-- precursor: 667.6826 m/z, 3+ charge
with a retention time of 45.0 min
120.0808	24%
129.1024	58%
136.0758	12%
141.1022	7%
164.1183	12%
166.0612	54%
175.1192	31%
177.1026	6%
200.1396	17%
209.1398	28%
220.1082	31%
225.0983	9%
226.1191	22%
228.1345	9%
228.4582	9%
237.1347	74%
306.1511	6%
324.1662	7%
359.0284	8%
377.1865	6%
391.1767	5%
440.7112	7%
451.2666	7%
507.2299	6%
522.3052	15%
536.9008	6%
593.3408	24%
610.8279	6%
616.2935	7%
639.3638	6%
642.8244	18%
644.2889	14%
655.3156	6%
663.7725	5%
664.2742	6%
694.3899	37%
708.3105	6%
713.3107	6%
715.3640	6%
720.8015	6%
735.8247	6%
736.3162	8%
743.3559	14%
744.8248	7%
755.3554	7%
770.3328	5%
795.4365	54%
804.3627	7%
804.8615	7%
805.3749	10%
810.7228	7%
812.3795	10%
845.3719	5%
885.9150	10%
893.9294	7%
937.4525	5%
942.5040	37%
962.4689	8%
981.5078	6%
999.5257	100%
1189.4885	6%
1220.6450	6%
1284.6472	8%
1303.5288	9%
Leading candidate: NLGFTAIPLHGQM(+15.99)SQSKR
Estimated confidence: 90%
PTMs: oxidation on M13
Molecular formula: C86H141N27O26S
Calculated mass: 2000.0262 Da
Protein: Probable ATP-dependent RNA helicase DDX47 (DDX47, Q9H0S4)
Organism: Homo sapiens
Identified fragments:
175.12  y1
120.08  F immonium
642.82  y11 2+
200.14  a2
228.13  b2
1284.65  y11
1220.65  y11-CH4SO
610.83  y11-CH4SO 2+
937.45  y8

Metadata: Taxonomy: Homo sapiens. Sample details: strain: HEK-293T; material: nuclear extract; extract: mNeonGreen-Trap immunoprecipitation. Enzymatic digestion was performed using trypsin. How were the spectra acquired? On Orbitrap Exploris 480, using HCD.